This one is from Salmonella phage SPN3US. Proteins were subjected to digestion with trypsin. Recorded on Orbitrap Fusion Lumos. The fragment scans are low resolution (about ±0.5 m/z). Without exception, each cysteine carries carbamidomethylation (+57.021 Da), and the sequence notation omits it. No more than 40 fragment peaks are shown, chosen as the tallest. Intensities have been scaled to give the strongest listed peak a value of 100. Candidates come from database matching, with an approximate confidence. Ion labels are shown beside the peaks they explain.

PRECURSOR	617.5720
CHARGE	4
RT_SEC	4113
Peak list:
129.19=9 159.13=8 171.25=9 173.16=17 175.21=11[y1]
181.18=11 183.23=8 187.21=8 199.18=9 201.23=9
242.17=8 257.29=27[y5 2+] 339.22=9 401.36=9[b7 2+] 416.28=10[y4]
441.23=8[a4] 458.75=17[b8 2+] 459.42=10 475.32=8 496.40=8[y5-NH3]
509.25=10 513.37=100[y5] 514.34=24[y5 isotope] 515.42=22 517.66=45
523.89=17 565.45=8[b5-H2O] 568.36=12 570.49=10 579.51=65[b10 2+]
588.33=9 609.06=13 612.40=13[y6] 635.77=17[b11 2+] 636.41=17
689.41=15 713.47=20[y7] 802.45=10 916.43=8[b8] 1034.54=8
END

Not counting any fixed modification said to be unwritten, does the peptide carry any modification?
No, none to report.

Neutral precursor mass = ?
2466.259 Da = 4 × (m/z − 1.00728).

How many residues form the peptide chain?
Its length is 23 residues.

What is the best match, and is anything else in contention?
GHHHNFADLQIPTASQTVPGIAR 0.99

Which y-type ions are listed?
y1, y4, y5, y6 and y7.

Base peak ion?
The peak at m/z 513.37 is assigned to y5, which represents the last 5 residues (PGIAR), charge 1+.

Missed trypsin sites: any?
No missed sites.

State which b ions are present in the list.
b7, b8, b10 and b11.